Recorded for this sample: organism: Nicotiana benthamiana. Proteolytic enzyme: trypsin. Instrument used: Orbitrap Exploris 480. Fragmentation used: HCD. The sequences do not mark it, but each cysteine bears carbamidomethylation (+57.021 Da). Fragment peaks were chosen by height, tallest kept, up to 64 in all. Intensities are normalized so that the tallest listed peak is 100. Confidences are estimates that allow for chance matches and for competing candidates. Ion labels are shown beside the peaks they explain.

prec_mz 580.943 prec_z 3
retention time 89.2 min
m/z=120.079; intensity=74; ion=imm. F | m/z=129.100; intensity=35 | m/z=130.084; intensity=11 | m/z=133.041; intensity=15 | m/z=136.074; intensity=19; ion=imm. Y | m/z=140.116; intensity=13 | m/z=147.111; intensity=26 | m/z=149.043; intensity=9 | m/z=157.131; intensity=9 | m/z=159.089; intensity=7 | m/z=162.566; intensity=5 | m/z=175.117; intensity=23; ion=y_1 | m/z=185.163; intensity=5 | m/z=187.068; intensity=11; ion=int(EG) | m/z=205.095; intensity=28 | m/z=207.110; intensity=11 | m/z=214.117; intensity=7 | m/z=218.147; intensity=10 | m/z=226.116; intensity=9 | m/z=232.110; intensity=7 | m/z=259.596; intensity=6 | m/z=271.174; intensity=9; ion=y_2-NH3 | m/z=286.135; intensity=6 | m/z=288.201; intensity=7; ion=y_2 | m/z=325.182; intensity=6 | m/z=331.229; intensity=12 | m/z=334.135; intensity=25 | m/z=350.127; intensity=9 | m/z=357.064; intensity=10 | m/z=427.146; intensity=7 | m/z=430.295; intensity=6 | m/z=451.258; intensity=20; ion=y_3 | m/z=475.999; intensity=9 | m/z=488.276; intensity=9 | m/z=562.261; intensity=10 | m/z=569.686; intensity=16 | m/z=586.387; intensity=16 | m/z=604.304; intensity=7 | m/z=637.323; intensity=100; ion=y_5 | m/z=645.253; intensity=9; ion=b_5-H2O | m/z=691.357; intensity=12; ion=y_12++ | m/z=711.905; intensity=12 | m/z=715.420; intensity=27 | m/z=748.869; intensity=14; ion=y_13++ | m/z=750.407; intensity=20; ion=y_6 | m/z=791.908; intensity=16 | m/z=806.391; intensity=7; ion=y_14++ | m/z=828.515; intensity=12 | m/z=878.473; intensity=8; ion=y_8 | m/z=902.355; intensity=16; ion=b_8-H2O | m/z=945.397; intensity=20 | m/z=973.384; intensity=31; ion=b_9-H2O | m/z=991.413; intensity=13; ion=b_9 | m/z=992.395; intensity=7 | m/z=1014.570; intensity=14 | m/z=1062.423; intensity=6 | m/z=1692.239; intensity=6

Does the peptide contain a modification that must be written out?
No, none.

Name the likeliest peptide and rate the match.
EDDFRAEGAIGEYLR
Confidence: 0.99

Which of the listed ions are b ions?
b9.